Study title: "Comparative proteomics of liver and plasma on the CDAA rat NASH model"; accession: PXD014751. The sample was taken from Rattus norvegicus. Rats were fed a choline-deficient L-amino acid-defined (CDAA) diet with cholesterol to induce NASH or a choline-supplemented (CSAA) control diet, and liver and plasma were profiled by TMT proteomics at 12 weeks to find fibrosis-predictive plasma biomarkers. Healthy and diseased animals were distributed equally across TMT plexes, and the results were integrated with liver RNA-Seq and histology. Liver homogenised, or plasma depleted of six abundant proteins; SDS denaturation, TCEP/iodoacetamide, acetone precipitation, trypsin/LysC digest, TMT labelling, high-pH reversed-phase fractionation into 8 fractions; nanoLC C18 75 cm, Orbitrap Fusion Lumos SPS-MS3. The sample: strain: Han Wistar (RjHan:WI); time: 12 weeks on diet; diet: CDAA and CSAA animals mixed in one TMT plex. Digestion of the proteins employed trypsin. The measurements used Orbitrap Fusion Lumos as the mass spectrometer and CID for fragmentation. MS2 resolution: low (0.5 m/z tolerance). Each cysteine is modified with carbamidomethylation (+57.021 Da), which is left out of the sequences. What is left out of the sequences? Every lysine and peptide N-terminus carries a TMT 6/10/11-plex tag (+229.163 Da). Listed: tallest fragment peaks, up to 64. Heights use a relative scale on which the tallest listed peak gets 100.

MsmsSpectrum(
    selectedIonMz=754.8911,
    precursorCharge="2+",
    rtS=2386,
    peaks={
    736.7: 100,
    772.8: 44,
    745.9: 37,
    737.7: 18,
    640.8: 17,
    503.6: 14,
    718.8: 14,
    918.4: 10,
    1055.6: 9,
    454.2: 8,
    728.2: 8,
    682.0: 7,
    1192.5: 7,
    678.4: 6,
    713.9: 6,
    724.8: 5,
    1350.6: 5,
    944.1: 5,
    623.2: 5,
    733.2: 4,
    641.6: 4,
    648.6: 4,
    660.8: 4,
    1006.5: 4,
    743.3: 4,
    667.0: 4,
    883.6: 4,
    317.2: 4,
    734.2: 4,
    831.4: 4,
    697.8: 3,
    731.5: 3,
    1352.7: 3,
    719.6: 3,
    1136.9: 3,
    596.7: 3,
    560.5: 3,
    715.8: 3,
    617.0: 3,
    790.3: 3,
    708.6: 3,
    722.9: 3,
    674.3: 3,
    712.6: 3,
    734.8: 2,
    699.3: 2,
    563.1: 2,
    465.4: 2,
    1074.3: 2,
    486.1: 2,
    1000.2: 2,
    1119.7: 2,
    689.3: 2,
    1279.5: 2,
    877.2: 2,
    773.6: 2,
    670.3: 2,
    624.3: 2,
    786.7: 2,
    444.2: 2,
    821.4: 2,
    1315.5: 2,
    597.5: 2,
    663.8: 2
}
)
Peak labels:
precursor-H2O^2+	745.9
y9	918.4
y10	1055.6
b2	454.2
y11	1192.5
b4	678.4
b7	1006.5
y7-NH3	743.3
b1	317.2
y8	831.4
b5-H2O	731.5
b8	1119.7
Leading candidate: SHHSAQELAGSR
Reliability: 99%
Modifications: only the fixed ones | Formula: C59[13C]4H102N21[15N]O21 | Monoisotopic mass: 1507.7694 Da | Error: -1.2 ppm | Intensity explained: 22% | Bonds covered: 6 of 11 | Source protein: Hydroxymethylglutaryl-CoA synthase, mitochondrial (Hmgcs2, P22791) | Residues: 395-406 | Neutral mass: 1507.768 Da